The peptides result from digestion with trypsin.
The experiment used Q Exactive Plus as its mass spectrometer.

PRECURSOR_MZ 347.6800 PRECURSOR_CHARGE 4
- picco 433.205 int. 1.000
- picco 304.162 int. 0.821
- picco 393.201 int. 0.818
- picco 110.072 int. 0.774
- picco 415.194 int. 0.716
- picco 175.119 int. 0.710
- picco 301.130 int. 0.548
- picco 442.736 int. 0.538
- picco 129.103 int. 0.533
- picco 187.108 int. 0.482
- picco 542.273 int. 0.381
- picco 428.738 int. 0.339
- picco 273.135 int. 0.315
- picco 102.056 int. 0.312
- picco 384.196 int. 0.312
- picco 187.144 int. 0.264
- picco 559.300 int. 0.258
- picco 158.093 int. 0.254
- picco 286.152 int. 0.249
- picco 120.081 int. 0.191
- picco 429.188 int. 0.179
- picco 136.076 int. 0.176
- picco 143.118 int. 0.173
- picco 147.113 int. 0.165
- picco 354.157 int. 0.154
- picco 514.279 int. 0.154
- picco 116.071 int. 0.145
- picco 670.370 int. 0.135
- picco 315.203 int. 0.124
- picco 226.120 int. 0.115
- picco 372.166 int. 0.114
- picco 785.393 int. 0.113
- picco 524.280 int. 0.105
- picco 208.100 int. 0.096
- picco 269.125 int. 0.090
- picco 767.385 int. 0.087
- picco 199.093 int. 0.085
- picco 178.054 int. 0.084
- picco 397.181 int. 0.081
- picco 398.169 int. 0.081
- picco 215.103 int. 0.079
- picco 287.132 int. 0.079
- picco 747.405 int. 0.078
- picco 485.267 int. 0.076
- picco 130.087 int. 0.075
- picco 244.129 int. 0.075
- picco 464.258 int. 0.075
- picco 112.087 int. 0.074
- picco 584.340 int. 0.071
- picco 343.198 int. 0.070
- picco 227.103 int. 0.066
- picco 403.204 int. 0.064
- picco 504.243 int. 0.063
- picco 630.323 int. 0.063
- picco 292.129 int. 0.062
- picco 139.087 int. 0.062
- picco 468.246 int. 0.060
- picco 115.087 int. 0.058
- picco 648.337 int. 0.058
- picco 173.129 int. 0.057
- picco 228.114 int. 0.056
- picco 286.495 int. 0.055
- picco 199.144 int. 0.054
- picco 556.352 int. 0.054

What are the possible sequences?
HYAGLKDVAEER
Confidence: 0.99

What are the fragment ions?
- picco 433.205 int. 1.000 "y3"
- picco 304.162 int. 0.821 "y2"
- picco 393.201 int. 0.818 "b7++"
- picco 110.072 int. 0.774 "imm. H"
- picco 415.194 int. 0.716 "y3-H2O"
- picco 175.119 int. 0.710 "y1"
- picco 301.130 int. 0.548 "b2"
- picco 442.736 int. 0.538 "b8++"
- picco 129.103 int. 0.533 "n/a"
- picco 187.108 int. 0.482 "int(DV-CO)"
- picco 542.273 int. 0.381 "b5"
- picco 428.738 int. 0.339 "n/a"
- picco 273.135 int. 0.315 "a2"
- picco 102.056 int. 0.312 "imm. E"
- picco 384.196 int. 0.312 "b7-H2O++"
- picco 187.144 int. 0.264 "n/a"
- picco 559.300 int. 0.258 "n/a"
- picco 158.093 int. 0.254 "y1-NH3"
- picco 286.152 int. 0.249 "y2-H2O"
- picco 120.081 int. 0.191 "n/a"
- picco 429.188 int. 0.179 "b4"
- picco 136.076 int. 0.176 "imm. Y"
- picco 143.118 int. 0.173 "n/a"
- picco 147.113 int. 0.165 "n/a"
- picco 354.157 int. 0.154 "b3-H2O"
- picco 514.279 int. 0.154 "a5"
- picco 116.071 int. 0.145 "n/a"
- picco 670.370 int. 0.135 "b6"
- picco 315.203 int. 0.124 "n/a"
- picco 226.120 int. 0.115 "n/a"
- picco 372.166 int. 0.114 "b3"
- picco 785.393 int. 0.113 "b7"
- picco 524.280 int. 0.105 "n/a"
- picco 208.100 int. 0.096 "y3-H2O++"
- picco 269.125 int. 0.090 "n/a"
- picco 767.385 int. 0.087 "b7-H2O"
- picco 199.093 int. 0.085 "n/a"
- picco 178.054 int. 0.084 "n/a"
- picco 397.181 int. 0.081 "n/a"
- picco 398.169 int. 0.081 "n/a"
- picco 215.103 int. 0.079 "int(DV)"
- picco 287.132 int. 0.079 "y2-NH3"
- picco 747.405 int. 0.078 "n/a"
- picco 485.267 int. 0.076 "n/a"
- picco 130.087 int. 0.075 "n/a"
- picco 244.129 int. 0.075 "int(KD)"
- picco 464.258 int. 0.075 "n/a"
- picco 112.087 int. 0.074 "imm. R-NH3"
- picco 584.340 int. 0.071 "n/a"
- picco 343.198 int. 0.070 "int(KDV)"
- picco 227.103 int. 0.066 "n/a"
- picco 403.204 int. 0.064 "n/a"
- picco 504.243 int. 0.063 "y4"
- picco 630.323 int. 0.063 "n/a"
- picco 292.129 int. 0.062 "int(YAG)"
- picco 139.087 int. 0.062 "n/a"
- picco 468.246 int. 0.060 "n/a"
- picco 115.087 int. 0.058 "n/a"
- picco 648.337 int. 0.058 "n/a"
- picco 173.129 int. 0.057 "n/a"
- picco 228.114 int. 0.056 "n/a"
- picco 286.495 int. 0.055 "n/a"
- picco 199.144 int. 0.054 "n/a"
- picco 556.352 int. 0.054 "n/a"

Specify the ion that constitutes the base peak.
The peak at m/z 433.205 is assigned to y3, which represents the last 3 residues (EER), charge 1+.

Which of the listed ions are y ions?
y1, y2, y3 and y4.

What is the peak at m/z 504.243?
m/z 504.243 is assigned as y4, that is, the last 4 residues (AEER), charge 1+.

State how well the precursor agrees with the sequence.
A theoretical m/z of 347.6796 puts the error at +1.2 ppm.